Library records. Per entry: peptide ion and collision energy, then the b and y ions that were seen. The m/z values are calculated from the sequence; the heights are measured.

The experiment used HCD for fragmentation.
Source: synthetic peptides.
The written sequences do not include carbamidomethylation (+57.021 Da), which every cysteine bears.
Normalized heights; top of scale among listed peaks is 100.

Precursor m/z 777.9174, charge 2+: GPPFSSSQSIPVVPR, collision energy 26
m/z:1400.75 int:50 id:y13
m/z:1303.70 int:12 id:y12
m/z:1283.66 int:11 id:b13
m/z:1184.59 int:3 id:b12
m/z:1156.63 int:30 id:y11
m/z:1069.60 int:25 id:y10
m/z:988.47 int:24 id:b10
m/z:982.57 int:14 id:y9
m/z:895.54 int:12 id:y8
m/z:788.36 int:3 id:b8
m/z:767.48 int:17 id:y7
m/z:749.41 int:16 id:y14++
m/z:700.88 int:7 id:y13++
m/z:680.45 int:7 id:y6
m/z:660.30 int:4 id:b7
m/z:573.27 int:6 id:b6
m/z:567.36 int:100 id:y5
m/z:486.23 int:9 id:b5
m/z:399.20 int:5 id:b4
m/z:371.24 int:9 id:y3
m/z:272.17 int:33 id:y2
m/z:252.13 int:11 id:b3
m/z:175.12 int:3 id:y1
m/z:155.08 int:26 id:b2

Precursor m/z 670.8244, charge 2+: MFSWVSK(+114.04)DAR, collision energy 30
m/z:1209.60 int:11 id:y9
m/z:1095.49 int:1 id:b8
m/z:1062.53 int:95 id:y8
m/z:975.50 int:39 id:y7
m/z:789.42 int:90 id:y6
m/z:690.35 int:100 id:y5
m/z:651.30 int:2 id:b5
m/z:605.30 int:7 id:y9++
m/z:603.32 int:12 id:y4
m/z:552.23 int:4 id:b4
m/z:531.77 int:12 id:y8++
m/z:488.25 int:7 id:y7++
m/z:395.21 int:3 id:y6++
m/z:366.15 int:26 id:b3
m/z:361.18 int:8 id:y3
m/z:279.12 int:32 id:b2
m/z:246.16 int:34 id:y2
m/z:175.12 int:6 id:y1

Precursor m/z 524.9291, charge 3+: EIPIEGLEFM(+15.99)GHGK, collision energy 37
m/z:1233.59 int:11 id:y11
m/z:1120.51 int:55 id:y10
m/z:991.47 int:47 id:y9
m/z:934.45 int:11 id:y8
m/z:821.36 int:50 id:y7
m/z:692.32 int:70 id:y6
m/z:665.83 int:15 id:y12++
m/z:639.33 int:36 id:b6
m/z:617.30 int:12 id:y11++
m/z:560.76 int:23 id:y10++
m/z:545.25 int:61 id:y5
m/z:496.24 int:19 id:y9++
m/z:467.73 int:7 id:y8++
m/z:411.18 int:23 id:y7++
m/z:398.21 int:100 id:y4
m/z:346.66 int:26 id:y6++
m/z:341.19 int:53 id:y3
m/z:340.19 int:64 id:b3
m/z:273.13 int:5 id:y5++
m/z:243.13 int:77 id:b2
m/z:204.13 int:55 id:y2
m/z:147.11 int:11 id:y1

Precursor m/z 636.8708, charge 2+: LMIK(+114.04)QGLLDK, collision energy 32
m/z:1159.65 int:21 id:y9
m/z:1028.61 int:86 id:y8
m/z:915.53 int:100 id:y7
m/z:898.52 int:9 id:b7
m/z:673.39 int:41 id:y6
m/z:580.33 int:25 id:y9++
m/z:545.33 int:38 id:y5
m/z:514.81 int:50 id:y8++
m/z:506.30 int:5 id:b8++
m/z:488.31 int:10 id:y4
m/z:458.27 int:7 id:y7++
m/z:375.22 int:21 id:y3
m/z:358.22 int:6 id:b3
m/z:262.14 int:33 id:y2
m/z:245.13 int:60 id:b2
m/z:147.11 int:46 id:y1